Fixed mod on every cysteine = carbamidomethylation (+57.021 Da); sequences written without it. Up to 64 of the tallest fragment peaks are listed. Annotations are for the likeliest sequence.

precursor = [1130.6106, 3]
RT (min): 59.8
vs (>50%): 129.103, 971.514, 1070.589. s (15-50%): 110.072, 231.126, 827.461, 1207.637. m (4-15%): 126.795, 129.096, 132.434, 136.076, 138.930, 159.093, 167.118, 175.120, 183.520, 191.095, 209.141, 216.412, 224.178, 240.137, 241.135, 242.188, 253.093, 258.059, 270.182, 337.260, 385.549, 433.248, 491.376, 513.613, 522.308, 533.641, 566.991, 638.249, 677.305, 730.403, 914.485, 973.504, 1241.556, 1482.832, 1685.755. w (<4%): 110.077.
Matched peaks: 175.120 = y1, 522.308 = y4, 730.403 = y6, 827.461 = y7, 914.485 = y8, 971.514 = y9, 1070.589 = y10, 1207.637 = y11, 242.188 = b2, 224.178 = b2-H2O, 337.260 = b3-H2O, 253.093 = int(HD), 110.072 = H immonium, 136.076 = Y immonium, 159.093 = W immonium
First choice: IKIYTLEEHDVLSVWVEKHVGSPAHLAYR - 0.90
Theoretical neutral mass: 3388.7932 Da | Mass error: +4.9 ppm | Matched intensity: 58% | Protein: Acetyl-coenzyme A thioesterase (ACOT12, Q8WYK0) | Residues: 377-405 | Protein's organism: Homo sapiens | Precursor neutral mass: 3388.810 Da | Order taken from the database: I1-K2, I3-K18, A24-H25, L26-Y28

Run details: This one is from Homo sapiens. Proteins were subjected to digestion with trypsin. The technique used to fragment the peptides was HCD.